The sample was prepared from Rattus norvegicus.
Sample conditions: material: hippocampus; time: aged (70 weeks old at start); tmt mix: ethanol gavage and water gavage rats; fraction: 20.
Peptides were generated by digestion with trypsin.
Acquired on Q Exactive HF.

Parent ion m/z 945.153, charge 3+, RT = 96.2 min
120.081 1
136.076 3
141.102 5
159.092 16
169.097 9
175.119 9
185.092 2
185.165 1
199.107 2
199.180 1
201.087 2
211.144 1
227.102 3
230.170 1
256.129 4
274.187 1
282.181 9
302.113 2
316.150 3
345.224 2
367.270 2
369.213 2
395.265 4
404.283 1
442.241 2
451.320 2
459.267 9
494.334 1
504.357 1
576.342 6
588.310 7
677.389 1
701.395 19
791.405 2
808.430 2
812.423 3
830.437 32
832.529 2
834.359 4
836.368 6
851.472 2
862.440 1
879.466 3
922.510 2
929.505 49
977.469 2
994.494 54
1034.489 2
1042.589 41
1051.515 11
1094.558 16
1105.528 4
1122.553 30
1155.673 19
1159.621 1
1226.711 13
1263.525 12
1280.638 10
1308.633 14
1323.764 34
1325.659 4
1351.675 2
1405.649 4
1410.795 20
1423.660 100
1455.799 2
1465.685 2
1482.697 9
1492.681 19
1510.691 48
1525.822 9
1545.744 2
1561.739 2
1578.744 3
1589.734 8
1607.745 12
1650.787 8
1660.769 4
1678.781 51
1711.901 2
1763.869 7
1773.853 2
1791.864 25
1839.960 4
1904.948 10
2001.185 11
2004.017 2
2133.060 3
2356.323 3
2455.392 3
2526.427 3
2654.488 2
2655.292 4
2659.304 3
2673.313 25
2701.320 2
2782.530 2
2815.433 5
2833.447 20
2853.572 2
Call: (tmtpro)-RDTMADGAWDSPALLVELENAVR
ID confidence: 0.99
Other candidates: none found
Modified residues: a TMTpro tag on the N-terminus
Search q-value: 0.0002
Protein match: Neuronal pentraxin receptor (Nptxr, O35764)
Position in protein: 171-193
Organism: Rattus norvegicus
Neutral mass: 2832.437 Da
Identified fragments:
| m/z | ion |
|---|---|
| 1423.660 | b10 |
| 994.494 | b6 |
| 1678.781 | b13 |
| 929.505 | y8 |
| 1510.691 | b11 |
| 1042.589 | y9 |
| 1323.764 | y12 |
| 830.437 | y7 |
| 1122.553 | b8 |
| 1791.864 | b14 |
| 1410.795 | y13 |
| 2833.447 | prec |
| 1492.681 | b11-H2O |
| 701.395 | y6 |
| 1155.673 | y10 |
| 1094.558 | a8 |
| 159.092 | Imm-W |
| 1308.633 | b9 |
| 1226.711 | y11 |
| 1607.745 | b12 |
| 1051.515 | b7 |
| 1280.638 | b21++ |
| 1904.948 | b15 |
| 1482.697 | a11 |
| 169.097 | internal PA |
| 459.267 | y4 |
| 175.119 | y1 |
| 1525.822 | y14 |
| 282.181 | internal PAL |
| 1589.734 | b12-H2O |
| 1650.787 | a13 |
| 1763.869 | a14 |
| 588.310 | y5 |
| 576.342 | b2 |
| 141.102 | internal PA-CO |
| 1660.769 | b13-H2O |
| 1405.649 | b10-H2O |
| 1839.960 | y17 |
| 256.129 | internal SPA |
| 1105.528 | b8-NH3 |
| 395.265 | internal PALL |
| 879.466 | b5 |
| 812.423 | y7-H2O |
| 2133.060 | b17 |
| 1034.489 | b7-NH3 |
| 2004.017 | b16 |
| 1773.853 | b14-H2O |
| 851.472 | a5 |
| 977.469 | b6-NH3 |
| 808.430 | b4 |
| 345.224 | y3 |
| 442.241 | y4-NH3 |
| 791.405 | b4-NH3 |
| 369.213 | internal SPAL |
| 185.092 | internal SP |
| 302.113 | internal WD |
| 1711.901 | y15 |
| 274.187 | y2 |
| 862.440 | b5-NH3 |
| 677.389 | b3 |
| 494.334 | internal PALLV |